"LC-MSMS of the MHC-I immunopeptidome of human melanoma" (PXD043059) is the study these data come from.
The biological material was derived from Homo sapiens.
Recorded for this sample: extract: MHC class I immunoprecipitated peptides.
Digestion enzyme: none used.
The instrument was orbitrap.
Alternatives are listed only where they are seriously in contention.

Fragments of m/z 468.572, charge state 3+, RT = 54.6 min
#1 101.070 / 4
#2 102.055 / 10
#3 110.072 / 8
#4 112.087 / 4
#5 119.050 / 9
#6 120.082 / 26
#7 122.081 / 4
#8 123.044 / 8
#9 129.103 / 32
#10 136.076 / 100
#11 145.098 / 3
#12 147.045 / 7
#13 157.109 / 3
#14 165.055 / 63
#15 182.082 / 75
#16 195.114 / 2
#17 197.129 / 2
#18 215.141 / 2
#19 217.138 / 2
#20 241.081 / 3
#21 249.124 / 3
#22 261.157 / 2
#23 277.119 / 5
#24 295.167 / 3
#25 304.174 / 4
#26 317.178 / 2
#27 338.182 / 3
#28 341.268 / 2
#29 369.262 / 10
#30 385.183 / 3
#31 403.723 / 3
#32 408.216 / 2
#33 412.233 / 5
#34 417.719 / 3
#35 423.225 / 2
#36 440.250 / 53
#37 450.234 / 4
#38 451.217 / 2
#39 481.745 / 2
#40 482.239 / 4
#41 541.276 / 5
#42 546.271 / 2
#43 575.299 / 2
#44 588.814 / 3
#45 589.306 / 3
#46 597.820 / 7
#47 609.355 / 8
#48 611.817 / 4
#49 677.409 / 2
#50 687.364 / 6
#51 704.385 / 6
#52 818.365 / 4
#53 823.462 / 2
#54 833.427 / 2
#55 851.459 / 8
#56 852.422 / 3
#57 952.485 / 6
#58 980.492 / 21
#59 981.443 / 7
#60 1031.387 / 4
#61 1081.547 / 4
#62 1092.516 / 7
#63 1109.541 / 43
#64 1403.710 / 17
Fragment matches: 101.07 [imm. Q] | 102.06 [imm. E] | 112.09 [imm. R-17] | 120.08 [imm. F] | 136.08 [imm. Y] | 182.08 [y(1)] | 249.12 [int FE-28] | 277.12 [int FE] | 295.17 [y(2)] | 417.72 [b(6)-17^2] | 481.75 [b(7)-18^2] | 482.24 [b(7)-17^2] | 546.27 [b(8)-18^2] | 611.82 [b(9)^2] | 687.36 [b(5)-17] | 704.39 [b(5)] | 823.46 [a(6)] | 851.46 [b(6)] | 980.49 [b(7)] | 1081.55 [a(8)] | 1092.52 [b(8)-17] | 1109.54 [b(8)] | 1403.71 [p]
What it could be:
1. KYRQQFEELY | near certain
Modified residues: none | Chemical formula: C65H94N16O19 | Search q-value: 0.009 | Source protein: Nucleoporin NUP188 (NUP188, Q5SRE5) | Location: 172-181 | Neutral mass: 1402.694 Da | Order not shown by the fragments: K1-Q5